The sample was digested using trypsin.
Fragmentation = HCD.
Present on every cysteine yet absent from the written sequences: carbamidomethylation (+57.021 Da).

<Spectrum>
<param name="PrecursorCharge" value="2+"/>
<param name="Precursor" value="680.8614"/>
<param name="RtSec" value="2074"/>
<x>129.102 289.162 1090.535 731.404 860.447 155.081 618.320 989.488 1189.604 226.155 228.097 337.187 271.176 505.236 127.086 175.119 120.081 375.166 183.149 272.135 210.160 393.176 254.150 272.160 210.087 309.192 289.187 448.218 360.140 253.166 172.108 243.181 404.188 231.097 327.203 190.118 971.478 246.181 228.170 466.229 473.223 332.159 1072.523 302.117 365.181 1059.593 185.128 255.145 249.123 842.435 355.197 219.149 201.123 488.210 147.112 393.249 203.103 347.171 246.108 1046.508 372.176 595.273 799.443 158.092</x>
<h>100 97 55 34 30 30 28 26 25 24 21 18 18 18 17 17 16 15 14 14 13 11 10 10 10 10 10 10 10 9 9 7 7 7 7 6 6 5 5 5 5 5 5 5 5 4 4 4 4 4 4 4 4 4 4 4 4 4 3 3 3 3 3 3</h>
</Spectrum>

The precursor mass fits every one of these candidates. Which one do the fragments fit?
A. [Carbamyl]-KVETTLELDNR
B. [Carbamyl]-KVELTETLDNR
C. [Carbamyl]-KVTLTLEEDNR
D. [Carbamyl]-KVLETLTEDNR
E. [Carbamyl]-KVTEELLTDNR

[Carbamyl]-KVTEELLTDNR, listed as E.

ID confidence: 0.90
Peaks accounted for: y1-NH3 = 158.092; b1 = 172.108; y1 = 175.119; int VT = 201.123; int TE-CO = 203.103; int TE = 231.097; a2 = 243.181; b2-H2O = 253.166; b2-NH3 = 254.150; b2 = 271.176; y2-NH3 = 272.135; y2 = 289.162; b3-NH3 = 355.197; int TEE = 360.140; int EEL = 372.176; y3 = 404.188; int TEEL = 473.223; y4-NH3 = 488.210; y4 = 505.236; y5 = 618.320; y6 = 731.404; y7-H2O = 842.435; y7 = 860.447; y8-H2O = 971.478; y8 = 989.488; y9-H2O = 1072.523; y9 = 1090.535; y10 = 1189.604